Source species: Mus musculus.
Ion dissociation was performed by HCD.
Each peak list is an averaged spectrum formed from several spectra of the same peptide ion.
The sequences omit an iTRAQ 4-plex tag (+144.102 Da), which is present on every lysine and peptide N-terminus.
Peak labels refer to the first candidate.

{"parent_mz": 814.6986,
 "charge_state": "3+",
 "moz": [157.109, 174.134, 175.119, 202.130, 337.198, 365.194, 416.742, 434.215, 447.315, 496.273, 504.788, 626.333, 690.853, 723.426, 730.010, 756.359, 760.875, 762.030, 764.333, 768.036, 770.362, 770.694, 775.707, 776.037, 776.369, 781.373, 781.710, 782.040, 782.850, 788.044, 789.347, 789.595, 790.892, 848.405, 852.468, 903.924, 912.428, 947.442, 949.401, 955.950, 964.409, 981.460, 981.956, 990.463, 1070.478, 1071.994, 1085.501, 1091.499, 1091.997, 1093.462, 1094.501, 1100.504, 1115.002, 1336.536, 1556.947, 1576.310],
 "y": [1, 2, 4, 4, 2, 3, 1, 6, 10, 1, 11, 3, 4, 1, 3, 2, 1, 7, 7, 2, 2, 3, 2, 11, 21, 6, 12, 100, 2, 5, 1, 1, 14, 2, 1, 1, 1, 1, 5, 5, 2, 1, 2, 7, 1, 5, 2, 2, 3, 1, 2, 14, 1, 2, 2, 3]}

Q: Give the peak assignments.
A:
- 175.119: y1
- 447.315: y2
- 723.426: y4
- 852.468: y5
- 504.788: y6(2+)
- 626.333: y8(2+)
- 690.853: y9(2+)
- 790.892: y11(2+)
- 848.405: y12(2+)
- 912.428: y13(2+)
- 955.950: y14(2+)
- 202.130: b1
- 365.194: b2
- 157.109: y1-18
- 496.273: y6-17(2+)
- 903.924: y13-17(2+)
- 947.442: y14-17(2+)
- 990.463: y15-98(2+)
- 1071.994: y16-98(2+)
- 434.215: b3-98
- 764.333: b6-98
- 964.409: b8-98
- 1093.462: b9-98
- 1336.536: b11-98
- 949.401: b15-98(2+)
- 1085.501: b16-98(2+)
- 174.134: a1
- 337.198: a2
- 782.040: precursor-98(3+)

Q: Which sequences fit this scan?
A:
1. GYS(+79.97)SQDAEEQDREFEKR 95%

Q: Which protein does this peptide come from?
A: 182 kDa tankyrase-1-binding protein (Tnks1bp1, P58871), residues 909 to 925.

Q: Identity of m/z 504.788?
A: That peak, m/z 504.788, is y6(2+): the last 6 residues (REFEKR), charge 2+.

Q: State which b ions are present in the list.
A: b1 and b2.